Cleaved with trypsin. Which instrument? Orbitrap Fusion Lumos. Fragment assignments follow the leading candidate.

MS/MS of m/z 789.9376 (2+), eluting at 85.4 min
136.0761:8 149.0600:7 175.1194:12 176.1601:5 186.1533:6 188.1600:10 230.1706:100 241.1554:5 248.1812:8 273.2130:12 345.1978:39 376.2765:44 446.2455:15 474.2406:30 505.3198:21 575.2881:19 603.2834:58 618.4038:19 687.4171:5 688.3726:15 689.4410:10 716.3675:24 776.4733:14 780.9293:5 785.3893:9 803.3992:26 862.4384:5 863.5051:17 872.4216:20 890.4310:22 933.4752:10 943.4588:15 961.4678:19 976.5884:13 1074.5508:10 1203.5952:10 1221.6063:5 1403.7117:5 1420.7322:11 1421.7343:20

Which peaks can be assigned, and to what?
y1+: 376.2765
y2+: 505.3198
y3+: 618.4038
y4+: 689.4410
y5+: 776.4733
y6+: 863.5051
y7+: 976.5884
b1+: 345.1978
b2+: 474.2406
b3+: 603.2834
b4+: 716.3675
b5+: 803.3992
b6+: 890.4310
b7+: 961.4678
b8+: 1074.5508
b9+: 1203.5952
b5-H2O+: 785.3893
b6-H2O+: 872.4216
b7-H2O+: 943.4588
a2+: 446.2455
a3+: 575.2881
a4+: 688.3726
a6+: 862.4384
a7+: 933.4752
prec-H2O++: 780.9293
intact tag: 230.1706

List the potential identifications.
[+229.1629]-DEELSSALEK[+229.1629]
Assignment confidence: almost certain, 99%
Could also be: nothing close

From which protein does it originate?
Tumor susceptibility gene 101 protein (Tsg101, Q61187), residues 296 to 305.

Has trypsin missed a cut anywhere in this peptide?
Count: 0.

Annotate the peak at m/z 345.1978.
The m/z 345.1978 peak is b1+, meaning the first residue (D), charge 1+.

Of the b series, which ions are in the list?
b1, b2, b3, b4, b5, b6, b7, b8 and b9.